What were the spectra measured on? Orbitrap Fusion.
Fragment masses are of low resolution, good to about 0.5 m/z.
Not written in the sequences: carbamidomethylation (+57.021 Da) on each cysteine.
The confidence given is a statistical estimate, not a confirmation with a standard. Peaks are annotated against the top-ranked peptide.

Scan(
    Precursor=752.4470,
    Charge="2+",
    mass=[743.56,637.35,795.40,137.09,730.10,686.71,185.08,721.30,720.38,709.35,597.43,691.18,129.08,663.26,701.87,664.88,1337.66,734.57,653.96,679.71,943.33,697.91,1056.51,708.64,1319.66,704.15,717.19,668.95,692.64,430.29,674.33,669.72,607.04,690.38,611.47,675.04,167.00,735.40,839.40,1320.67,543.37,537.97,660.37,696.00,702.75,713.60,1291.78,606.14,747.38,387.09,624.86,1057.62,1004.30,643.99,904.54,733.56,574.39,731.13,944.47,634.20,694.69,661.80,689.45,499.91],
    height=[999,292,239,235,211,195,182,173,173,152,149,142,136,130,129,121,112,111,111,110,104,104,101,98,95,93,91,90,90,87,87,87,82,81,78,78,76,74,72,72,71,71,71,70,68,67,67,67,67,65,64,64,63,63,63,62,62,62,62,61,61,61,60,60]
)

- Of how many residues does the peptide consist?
  It contains 13 residues.

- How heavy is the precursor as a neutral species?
  Neutral mass: 1502.879 Da; formula: (m/z − 1.00728) × 2.

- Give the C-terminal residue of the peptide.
  R (arginine).

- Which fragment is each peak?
  185.08 is y_1; 795.40 is y_7; 537.97 is y_9^2+; 430.29 is b_4; 543.37 is b_5; 709.35 is b_6; 574.39 is b_10^2+; 624.86 is b_11^2+; 1319.66 is b_12; 660.37 is b_12^2+; 167.00 is y_1-H2O; 1056.51 is y_9-H2O; 597.43 is y_10-H2O^2+; 1291.78 is a_12; 743.56 is p-H2O^2+; 1057.62 is y_9-H2O M+1; 1320.67 is b_12 M+1

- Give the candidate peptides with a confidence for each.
  K(+8)GVHLR(+10)PVNQTAR(+10)
How sure: 0.99